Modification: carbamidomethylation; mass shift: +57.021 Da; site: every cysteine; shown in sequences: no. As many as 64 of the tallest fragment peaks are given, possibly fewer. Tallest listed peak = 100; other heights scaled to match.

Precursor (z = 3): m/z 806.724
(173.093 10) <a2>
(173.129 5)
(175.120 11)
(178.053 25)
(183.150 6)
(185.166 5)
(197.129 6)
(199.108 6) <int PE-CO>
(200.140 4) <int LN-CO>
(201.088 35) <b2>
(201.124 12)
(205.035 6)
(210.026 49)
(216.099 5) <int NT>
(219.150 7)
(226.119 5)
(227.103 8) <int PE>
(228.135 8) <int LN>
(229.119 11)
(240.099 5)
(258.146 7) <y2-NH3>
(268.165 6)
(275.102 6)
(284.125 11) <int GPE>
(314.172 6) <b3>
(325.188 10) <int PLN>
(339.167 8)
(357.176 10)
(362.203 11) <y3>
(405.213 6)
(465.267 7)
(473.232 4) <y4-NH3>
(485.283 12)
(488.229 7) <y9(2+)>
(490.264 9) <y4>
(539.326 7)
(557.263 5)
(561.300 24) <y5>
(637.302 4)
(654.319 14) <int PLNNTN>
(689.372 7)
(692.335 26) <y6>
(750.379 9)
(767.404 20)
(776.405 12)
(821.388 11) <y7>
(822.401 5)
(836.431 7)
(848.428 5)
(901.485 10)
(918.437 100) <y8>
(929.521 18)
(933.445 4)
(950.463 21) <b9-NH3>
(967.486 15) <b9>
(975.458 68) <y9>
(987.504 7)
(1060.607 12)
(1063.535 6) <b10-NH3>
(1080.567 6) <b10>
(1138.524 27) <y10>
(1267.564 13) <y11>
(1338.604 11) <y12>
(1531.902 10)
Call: EALPLNNTNLAEYGPEMAQSQK - 99%
Modified residues: none
Formula: C103H164N28O37S
Theoretical neutral mass: 2417.1533 Da
Cleavages seen: 13 of 21
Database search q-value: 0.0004
Protein: Protein SKG6 (SKG6, P32900)
Residues whose order the peaks leave open: E1-A2, P4-N9, S20-K22

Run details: Organisms in this study: Chlamydomonas reinhardtii and Saccharomyces cerevisiae. The sample: material: cell lysate; medium: full medium with 2% glucose; extract: GFP-Trap co-immunoprecipitation, on-bead tryptic digest. Digest: trypsin. These spectra were measured on Q Exactive HF. Fragment m/z values are singly charged equivalents where a charge could be assigned, and as recorded otherwise.